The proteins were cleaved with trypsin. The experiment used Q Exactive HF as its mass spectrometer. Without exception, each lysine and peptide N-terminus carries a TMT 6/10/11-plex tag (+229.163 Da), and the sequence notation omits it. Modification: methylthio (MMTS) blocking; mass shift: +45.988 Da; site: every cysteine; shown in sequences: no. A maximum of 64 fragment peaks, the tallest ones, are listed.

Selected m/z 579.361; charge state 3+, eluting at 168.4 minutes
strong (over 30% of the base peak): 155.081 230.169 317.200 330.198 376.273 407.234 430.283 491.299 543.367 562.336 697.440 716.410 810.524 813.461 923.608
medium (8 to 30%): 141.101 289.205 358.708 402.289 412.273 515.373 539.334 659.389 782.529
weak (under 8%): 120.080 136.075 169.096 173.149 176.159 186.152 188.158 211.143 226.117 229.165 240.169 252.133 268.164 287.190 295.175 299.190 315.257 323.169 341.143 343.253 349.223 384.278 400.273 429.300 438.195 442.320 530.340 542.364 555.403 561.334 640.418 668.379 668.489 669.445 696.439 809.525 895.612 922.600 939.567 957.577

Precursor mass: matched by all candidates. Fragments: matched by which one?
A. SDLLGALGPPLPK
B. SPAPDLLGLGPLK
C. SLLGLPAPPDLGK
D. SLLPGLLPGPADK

D

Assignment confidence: confident
Peak annotations: 141.101 -> int PA-CO | 155.081 -> int PG | 169.096 -> int PA | 211.143 -> int LP | 226.117 -> int GPA | 230.169 -> intact tag | 252.133 -> int PGP | 268.164 -> int LPG | 289.205 -> a1 | 317.200 -> b1 | 323.169 -> int PGPA | 330.198 -> y4^2 | 341.143 -> int GPAD | 358.708 -> y5^2 | 376.273 -> y1 | 402.289 -> a2 | 407.234 -> y6^2 | 412.273 -> b2-H2O | 430.283 -> b2 | 438.195 -> int PGPAD | 491.299 -> y2 | 515.373 -> a3 | 543.367 -> b3 | 562.336 -> y3 | 640.418 -> b4 | 659.389 -> y4 | 669.445 -> a5 | 697.440 -> b5 | 716.410 -> y5 | 782.529 -> a6 | 810.524 -> b6 | 813.461 -> y6 | 895.612 -> a7 | 923.608 -> b7